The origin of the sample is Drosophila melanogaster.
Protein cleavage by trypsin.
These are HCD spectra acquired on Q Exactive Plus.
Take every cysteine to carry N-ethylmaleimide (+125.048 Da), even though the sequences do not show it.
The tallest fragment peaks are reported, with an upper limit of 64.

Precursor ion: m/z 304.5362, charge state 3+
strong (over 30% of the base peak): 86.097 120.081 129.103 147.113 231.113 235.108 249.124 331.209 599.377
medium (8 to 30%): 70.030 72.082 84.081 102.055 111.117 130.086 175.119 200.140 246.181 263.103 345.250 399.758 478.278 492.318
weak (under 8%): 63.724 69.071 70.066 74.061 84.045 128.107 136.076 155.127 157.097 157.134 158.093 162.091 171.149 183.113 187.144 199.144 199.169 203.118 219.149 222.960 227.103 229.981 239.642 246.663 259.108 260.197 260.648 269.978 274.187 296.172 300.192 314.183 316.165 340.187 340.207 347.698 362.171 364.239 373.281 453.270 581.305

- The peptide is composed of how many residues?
  Residue count: 8.

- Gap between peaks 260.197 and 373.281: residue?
  A residue mass of 113.084, that of leucine or isoleucine (L/I), matches the observed gap of 113.084.

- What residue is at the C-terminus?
  That is lysine (K).

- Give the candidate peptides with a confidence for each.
  LAKPELLK
Confidence: 99%

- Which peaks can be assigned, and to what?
    70.066 immonium P
  74.061 y1^2
  84.045 immonium E-H2O
  84.081 immonium K-NH3
  86.097 immonium L/I
  102.055 immonium E
  129.103 y1-H2O
  130.086 y1-NH3
  147.113 y1
  157.134 a2
  187.144 y3^2
  260.197 y2
  300.192 y5^2
  340.187 int. PEL
  364.239 y6^2
  373.281 y3
  399.758 y7^2
  453.270 int. PELL
  599.377 y5

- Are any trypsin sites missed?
  No missed cleavages.

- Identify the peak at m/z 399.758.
  The peak at m/z 399.758 is y7^2: the last 7 residues (AKPELLK), charge 2+.